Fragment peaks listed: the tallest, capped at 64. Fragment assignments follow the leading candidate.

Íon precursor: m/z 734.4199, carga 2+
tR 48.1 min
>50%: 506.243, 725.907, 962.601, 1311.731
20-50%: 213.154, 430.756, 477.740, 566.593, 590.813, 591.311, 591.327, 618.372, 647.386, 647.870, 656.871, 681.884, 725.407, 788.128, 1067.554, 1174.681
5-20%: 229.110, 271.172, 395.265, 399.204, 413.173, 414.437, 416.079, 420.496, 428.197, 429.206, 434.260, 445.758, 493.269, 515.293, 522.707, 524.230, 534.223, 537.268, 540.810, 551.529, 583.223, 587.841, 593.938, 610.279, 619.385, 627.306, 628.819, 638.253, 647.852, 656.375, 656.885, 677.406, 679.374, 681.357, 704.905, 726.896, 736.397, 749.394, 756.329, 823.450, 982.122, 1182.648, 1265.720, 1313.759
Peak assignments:
962.601	y8
1174.681	y10
587.841	y10(2+)
1311.731	y11
656.375	y11(2+)
506.243	b4
756.329	b6
477.740	b8(2+)
1067.554	b9
271.172	y2-NH3
647.852	y11-NH3(2+)
725.407	prec-H2O(2+)
725.907	prec-NH3(2+)
Top candidate: RHPDYSVVLLLR
Estimated confidence: 99%
Other candidates: -
Mods: none | Precursor mass error: -7.2 ppm | Bonds covered: 6 of 11 | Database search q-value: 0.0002 | Order not fixed by the main ion series: P3-D4, Y5-S6, L10-R12

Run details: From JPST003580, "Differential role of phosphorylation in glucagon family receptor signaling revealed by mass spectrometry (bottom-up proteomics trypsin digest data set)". The material is from Homo sapiens. Conditions of this sample: strain: FreeStyle 293-F; material: cells; treatment: vehicle (DMSO); time: 10 min. Proteolysis: trypsin.